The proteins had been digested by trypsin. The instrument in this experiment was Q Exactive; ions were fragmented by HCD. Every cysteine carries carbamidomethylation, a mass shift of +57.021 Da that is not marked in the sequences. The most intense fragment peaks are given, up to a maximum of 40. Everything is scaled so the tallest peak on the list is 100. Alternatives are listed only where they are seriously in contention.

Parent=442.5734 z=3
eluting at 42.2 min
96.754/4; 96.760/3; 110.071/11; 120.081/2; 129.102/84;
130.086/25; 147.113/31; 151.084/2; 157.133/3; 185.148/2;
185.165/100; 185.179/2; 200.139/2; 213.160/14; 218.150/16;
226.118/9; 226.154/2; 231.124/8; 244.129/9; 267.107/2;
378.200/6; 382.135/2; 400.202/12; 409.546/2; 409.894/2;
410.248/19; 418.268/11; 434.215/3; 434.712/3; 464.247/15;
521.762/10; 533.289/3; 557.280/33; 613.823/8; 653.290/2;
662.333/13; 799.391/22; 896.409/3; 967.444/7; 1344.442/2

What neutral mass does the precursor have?
From (m/z − 1.00728) × 3 we get 1324.698 Da.

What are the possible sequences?
VIADKHEDSLAK
Estimated confidence: 99%

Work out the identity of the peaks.
147.113 is y1 | 218.150 is y2 | 418.268 is y4 | 533.289 is y5 | 662.333 is y6 | 799.391 is y7 | 400.202 is y7 2+ | 464.247 is y8 2+ | 521.762 is y9 2+ | 557.280 is y10 2+ | 613.823 is y11 2+ | 213.160 is b2 | 129.102 is y1-H2O | 130.086 is y1-NH3 | 200.139 is y2-H2O | 185.165 is a2 | 244.129 is DK internal | 267.107 is HE internal | 382.135 is HED internal | 110.071 is imm. H

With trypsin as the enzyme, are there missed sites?
Missed sites: 1, after K5.

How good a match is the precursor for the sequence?
Expected m/z 442.5735; deviation -0.2 ppm.

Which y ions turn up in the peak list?
y1, y2, y4, y5, y6, y7, y8, y9, y10 and y11.

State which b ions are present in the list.
b2.